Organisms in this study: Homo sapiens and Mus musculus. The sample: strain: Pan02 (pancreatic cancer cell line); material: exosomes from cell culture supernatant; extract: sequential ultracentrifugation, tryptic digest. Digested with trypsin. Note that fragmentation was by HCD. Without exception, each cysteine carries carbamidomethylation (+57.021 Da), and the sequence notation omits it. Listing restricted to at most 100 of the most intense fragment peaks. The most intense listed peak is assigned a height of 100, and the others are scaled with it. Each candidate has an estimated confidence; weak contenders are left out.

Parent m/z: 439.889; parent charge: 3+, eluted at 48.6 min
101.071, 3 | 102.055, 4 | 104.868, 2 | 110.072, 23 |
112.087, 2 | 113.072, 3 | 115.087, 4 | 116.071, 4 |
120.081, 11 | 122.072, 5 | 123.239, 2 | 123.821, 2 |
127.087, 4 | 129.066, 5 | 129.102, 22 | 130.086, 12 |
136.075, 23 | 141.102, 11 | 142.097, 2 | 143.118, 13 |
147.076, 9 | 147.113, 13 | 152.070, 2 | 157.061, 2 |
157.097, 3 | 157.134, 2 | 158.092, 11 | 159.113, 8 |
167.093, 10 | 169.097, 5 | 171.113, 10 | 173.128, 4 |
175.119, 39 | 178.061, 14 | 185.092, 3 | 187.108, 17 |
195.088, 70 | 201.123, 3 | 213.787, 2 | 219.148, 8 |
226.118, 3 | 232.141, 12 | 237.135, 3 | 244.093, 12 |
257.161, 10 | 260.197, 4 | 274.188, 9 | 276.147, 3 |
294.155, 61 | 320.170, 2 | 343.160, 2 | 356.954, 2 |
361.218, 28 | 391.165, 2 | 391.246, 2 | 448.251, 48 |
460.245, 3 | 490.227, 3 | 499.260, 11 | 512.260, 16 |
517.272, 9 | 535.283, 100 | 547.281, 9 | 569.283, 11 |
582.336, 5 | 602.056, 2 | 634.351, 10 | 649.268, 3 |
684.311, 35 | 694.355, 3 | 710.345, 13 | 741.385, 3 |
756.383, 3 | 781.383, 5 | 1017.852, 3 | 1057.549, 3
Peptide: GHVFAGDVSSSVR
Match confidence: 99%
Mods: none; Calculated monoisotopic mass: 1316.6473 Da; Explained intensity: 67%; Bonds covered: 10 of 12; Protein match: Adhesion G protein-coupled receptor L2 (Adgrl2, Q8JZZ7); Location: 556-568; Stretches of unproven order: G1-H2, F4-A5
Labelled peaks:
175.119 → y1
274.188 → y2
361.218 → y3
448.251 → y4
535.283 → y5
634.351 → y6
195.088 → b2
294.155 → b3
512.260 → b5
569.283 → b6
684.311 → b7
158.092 → y1-NH3
257.161 → y2-NH3
517.272 → y5-H2O
276.147 → b3-H2O
167.093 → a2
101.071 → int(AG-CO)
129.066 → int(AG)
159.113 → int(VS-CO)
169.097 → int(VS-H2O)
187.108 → int(VS)
237.135 → int(HV)
244.093 → int(AGD)
343.160 → int(AGDV)
110.072 → immonium H
112.087 → immonium R-NH3
120.081 → immonium F